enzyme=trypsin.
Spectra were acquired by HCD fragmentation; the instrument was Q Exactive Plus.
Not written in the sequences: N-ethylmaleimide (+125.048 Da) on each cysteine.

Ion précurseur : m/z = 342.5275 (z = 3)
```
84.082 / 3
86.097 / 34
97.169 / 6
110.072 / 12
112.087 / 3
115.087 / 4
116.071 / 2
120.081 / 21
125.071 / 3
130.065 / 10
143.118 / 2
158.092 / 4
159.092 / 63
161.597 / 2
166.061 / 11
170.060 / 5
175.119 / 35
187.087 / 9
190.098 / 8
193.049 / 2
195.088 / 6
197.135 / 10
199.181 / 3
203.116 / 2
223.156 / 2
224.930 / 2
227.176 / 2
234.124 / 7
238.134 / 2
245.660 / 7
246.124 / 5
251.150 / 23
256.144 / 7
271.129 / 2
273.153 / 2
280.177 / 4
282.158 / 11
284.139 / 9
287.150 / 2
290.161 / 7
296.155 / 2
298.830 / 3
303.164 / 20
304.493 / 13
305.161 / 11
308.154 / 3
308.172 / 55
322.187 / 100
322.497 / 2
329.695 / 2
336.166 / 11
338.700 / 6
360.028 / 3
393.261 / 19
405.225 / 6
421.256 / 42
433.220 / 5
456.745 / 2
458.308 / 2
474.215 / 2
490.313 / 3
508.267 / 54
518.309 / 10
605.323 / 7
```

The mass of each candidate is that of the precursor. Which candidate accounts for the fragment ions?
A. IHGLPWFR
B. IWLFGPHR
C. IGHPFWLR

A, that is, IHGLPWFR.

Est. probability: 99%
Labelled peaks:
175.119 → y1+
322.187 → y2+
161.597 → y2++
508.267 → y3+
605.323 → y4+
303.164 → y4++
456.745 → y7++
251.150 → b2+
308.172 → b3+
421.256 → b4+
518.309 → b5+
158.092 → y1-NH3+
305.161 → y2-NH3+
246.124 → y3-NH3++
290.161 → b3-H2O+
223.156 → a2+
280.177 → a3+
393.261 → a4+
490.313 → a5+
195.088 → int(HG)
256.144 → int(PW-CO)
284.139 → int(PW)
405.225 → int(HGLP)
86.097 → L/I immonium
110.072 → H immonium
112.087 → R-NH3 immonium
120.081 → F immonium
159.092 → W immonium